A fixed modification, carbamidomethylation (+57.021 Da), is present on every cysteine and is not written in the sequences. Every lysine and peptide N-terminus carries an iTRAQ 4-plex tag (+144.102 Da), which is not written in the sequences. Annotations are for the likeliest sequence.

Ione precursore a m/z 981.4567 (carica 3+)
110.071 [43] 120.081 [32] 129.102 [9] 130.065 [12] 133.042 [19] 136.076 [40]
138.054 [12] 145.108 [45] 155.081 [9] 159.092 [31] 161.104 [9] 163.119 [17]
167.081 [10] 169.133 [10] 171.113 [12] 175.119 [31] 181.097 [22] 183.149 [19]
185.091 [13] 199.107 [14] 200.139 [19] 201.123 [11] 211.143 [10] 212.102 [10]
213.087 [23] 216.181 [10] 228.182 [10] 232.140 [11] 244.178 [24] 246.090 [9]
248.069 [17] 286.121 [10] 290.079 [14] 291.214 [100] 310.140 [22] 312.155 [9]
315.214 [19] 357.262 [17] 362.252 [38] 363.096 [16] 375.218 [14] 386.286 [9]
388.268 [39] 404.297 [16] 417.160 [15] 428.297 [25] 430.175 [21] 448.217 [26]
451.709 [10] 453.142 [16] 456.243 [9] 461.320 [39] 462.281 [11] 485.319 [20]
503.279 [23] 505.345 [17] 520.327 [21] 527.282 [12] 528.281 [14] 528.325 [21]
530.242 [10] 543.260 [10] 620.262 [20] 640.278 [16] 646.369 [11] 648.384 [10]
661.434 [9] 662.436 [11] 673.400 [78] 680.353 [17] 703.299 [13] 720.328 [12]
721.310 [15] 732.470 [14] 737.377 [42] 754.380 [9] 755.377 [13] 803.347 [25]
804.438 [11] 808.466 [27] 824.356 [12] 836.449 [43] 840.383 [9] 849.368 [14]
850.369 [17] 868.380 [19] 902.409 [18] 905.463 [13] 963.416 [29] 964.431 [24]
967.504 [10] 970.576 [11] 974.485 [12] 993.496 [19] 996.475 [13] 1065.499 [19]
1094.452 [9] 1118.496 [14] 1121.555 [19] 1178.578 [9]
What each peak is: y1 +K = 291.214; y2 +A = 362.252; y3 +V = 461.320; y5 +PD = 673.400; y6 +M = 804.438; y7 +Y = 967.504; b1 +V = 244.178; b2 +L = 357.262; b3 +Y = 520.327; b4 +C = 680.353; b5 +G = 737.377; b6 +V = 836.449; b7 +C = 996.475; b8-18 = 1065.499; b9-18 = 1178.578; a1 = 216.181; int. PDV = 312.155; int. EYC = 453.142; C(cam) immonium = 133.042; Y immonium = 136.076; intact tag = 145.108
Top candidate: VLYCGVCSLPTEYCEYMPDVAK
Chance of being right: 99%
PTMs: only the fixed ones
Molecular formula: C124[13C]6H200N28[15N]2O39S4
Calculated monoisotopic mass: 2941.3614 Da
Mass error: -4.5 ppm
Share of listed intensity explained: 33%
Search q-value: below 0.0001
Protein's organism: Mus musculus
Measured neutral mass: 2941.348 Da
Stretches of unproven order: S8-E15, P18-D19

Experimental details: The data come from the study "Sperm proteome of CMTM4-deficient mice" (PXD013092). Material from Mus musculus was analysed. The proteins had been digested by trypsin. Recorded on Q Exactive.